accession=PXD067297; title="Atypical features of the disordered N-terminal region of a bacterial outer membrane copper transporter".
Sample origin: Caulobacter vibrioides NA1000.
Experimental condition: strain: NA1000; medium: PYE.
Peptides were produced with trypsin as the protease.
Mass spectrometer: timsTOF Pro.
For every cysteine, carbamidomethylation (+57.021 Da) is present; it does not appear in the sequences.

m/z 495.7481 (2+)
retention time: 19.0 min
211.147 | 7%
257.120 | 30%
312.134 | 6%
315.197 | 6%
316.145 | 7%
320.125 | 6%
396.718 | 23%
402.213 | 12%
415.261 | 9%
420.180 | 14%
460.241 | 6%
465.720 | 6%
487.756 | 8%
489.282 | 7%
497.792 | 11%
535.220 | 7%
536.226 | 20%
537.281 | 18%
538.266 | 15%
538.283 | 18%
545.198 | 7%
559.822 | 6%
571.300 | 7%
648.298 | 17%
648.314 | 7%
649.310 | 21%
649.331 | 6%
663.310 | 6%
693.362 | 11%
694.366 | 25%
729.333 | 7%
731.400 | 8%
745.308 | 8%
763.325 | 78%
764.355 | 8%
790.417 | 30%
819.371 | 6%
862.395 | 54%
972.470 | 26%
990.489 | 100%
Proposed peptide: KVDIDYTH (0.99)
Chemical formula: C44H67N11O15; Calculated mass: 989.4818 Da; Mass error: -0.2 ppm; Explained intensity: 49%; Bonds covered: 6 of 7; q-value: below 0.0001; Precursor neutral mass: 989.482 Da
Explained peaks: 257.120 [y2 +TH]; 420.180 [y3 +Y]; 535.220 [y4 +D]; 648.298 [y5 +I]; 763.325 [y6 +D]; 862.395 [y7 +V]; 571.300 [b5]; 745.308 [y6-H2O]; 211.147 [b2-NH3]; 315.197 [a3]; 990.489 [precursor]